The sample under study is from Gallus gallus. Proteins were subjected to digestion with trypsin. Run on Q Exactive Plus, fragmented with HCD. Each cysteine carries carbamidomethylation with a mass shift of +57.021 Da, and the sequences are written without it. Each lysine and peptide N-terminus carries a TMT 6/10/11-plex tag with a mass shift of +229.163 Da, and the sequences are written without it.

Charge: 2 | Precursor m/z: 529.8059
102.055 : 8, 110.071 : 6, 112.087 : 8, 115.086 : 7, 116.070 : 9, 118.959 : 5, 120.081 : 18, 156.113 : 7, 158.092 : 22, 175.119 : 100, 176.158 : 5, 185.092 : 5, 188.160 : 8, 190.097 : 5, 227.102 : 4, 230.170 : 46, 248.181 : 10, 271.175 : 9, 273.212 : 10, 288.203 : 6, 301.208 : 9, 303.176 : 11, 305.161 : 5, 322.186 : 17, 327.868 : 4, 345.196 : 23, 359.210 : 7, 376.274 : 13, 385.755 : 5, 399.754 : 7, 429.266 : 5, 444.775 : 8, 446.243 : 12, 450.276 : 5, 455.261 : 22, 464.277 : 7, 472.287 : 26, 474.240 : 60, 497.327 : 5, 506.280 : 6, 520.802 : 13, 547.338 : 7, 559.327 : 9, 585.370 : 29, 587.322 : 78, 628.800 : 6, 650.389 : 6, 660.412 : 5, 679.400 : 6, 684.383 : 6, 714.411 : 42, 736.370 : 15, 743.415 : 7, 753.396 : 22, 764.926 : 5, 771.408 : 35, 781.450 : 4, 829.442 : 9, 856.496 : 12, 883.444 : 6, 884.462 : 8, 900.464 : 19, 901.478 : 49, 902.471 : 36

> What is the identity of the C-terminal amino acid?
R (arginine).

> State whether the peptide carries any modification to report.
No.

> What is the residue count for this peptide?
It contains 7 residues.

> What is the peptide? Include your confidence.
DELPSLR
Probability correct: 99%

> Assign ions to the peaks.
- 102.06: Imm-E
- 112.09: Imm-R-NH3
- 158.09: y1-NH3
- 175.12: y1
- 185.09: int(PS)
- 230.17: tag ion
- 271.18: y2-NH3
- 288.20: y2
- 345.20: b1
- 446.24: a2
- 455.26: y4-NH3
- 472.29: y4
- 474.24: b2
- 520.80: precursor-H2O^2+
- 559.33: a3
- 585.37: y5
- 587.32: b3
- 684.38: b4
- 714.41: y6
- 743.42: a5
- 753.40: b5-H2O
- 771.41: b5

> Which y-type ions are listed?
y1, y2, y4, y5 and y6.